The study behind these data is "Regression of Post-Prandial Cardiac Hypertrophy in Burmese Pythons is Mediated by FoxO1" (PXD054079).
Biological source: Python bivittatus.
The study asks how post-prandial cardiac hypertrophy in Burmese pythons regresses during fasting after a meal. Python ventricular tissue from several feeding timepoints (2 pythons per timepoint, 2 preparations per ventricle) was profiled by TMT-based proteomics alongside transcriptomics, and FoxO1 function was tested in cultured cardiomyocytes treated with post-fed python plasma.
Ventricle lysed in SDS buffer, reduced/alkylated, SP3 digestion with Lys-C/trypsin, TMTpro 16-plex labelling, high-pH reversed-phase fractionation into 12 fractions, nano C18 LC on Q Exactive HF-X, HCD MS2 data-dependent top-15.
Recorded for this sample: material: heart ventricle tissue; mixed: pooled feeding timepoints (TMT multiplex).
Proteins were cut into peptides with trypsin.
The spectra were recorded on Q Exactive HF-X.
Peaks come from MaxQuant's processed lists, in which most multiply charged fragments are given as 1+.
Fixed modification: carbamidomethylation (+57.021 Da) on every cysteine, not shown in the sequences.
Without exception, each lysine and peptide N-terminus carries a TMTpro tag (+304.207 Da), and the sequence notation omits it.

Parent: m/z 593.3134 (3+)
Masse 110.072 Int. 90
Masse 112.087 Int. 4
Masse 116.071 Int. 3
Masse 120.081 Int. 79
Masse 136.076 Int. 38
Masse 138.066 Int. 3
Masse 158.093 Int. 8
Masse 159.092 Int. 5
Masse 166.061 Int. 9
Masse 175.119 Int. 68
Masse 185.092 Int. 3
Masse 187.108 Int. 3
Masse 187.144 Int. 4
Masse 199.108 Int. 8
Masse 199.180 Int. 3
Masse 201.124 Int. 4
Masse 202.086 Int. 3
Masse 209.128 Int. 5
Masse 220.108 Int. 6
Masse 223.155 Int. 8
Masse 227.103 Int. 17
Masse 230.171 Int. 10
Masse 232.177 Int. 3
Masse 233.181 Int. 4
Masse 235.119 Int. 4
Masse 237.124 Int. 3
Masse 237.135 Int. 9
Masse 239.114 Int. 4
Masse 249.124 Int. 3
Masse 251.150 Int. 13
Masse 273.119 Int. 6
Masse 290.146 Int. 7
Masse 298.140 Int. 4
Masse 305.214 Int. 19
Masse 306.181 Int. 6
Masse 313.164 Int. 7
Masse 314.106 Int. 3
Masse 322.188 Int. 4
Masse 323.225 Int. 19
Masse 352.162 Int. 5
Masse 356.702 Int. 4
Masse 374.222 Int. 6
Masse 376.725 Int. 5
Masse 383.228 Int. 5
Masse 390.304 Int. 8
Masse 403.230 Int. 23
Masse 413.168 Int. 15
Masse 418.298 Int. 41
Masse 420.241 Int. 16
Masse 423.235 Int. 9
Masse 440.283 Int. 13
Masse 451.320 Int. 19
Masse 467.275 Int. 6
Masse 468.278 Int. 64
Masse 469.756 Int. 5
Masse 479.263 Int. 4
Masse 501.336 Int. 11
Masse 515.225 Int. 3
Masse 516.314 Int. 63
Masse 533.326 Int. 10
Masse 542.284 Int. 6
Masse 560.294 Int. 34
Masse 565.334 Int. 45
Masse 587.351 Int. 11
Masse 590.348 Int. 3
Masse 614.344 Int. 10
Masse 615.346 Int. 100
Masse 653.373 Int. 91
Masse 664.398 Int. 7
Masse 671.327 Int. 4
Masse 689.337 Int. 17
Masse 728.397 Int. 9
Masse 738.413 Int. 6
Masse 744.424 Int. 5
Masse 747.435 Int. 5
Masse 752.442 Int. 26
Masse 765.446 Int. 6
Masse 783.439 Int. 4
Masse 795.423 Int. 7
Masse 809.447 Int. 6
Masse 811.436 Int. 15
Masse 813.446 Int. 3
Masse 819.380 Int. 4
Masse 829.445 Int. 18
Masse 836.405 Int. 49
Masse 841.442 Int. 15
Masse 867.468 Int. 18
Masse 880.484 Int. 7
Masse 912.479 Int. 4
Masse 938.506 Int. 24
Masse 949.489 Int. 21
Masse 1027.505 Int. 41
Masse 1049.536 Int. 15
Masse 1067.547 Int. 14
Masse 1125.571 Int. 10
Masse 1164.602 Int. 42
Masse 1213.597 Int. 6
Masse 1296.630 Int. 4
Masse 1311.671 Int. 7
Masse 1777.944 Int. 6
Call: IM[+15.9949]YTIFEHTFR (firm)
Calculated monoisotopic mass: 1776.9194 Da
Explained intensity: 40%
Bonds covered: 10 of 10
Protein match: Glycine--tRNA ligase (GARS, A0A9F2RCJ6)
Location: 496-506
Taxon: Python bivittatus
Measured neutral mass: 1776.918 Da
Peaks accounted for: y1 (175.12) | y2 (322.19) | y3 (423.24) | y4 (560.29) | y5 (689.34) | y6 (836.41) | y7 (949.49) | y9 (1213.60) | b1 (418.30) | b2 (565.33) | b3 (728.40) | b4 (829.45) | y1-NH3 (158.09) | y4-H2O (542.28) | y5-H2O (671.33) | y6-NH3 (819.38) | y10-CH4SO (1296.63) | b2-CH4SO (501.34) | b3-CH4SO (664.40) | b4-CH4SO (765.45) | b4-H2O (811.44) | a1 (390.30) | FEHT internal (515.23) | immonium H (110.07) | immonium R-NH3 (112.09) | immonium F (120.08) | immonium Y (136.08) | tag ion (305.21)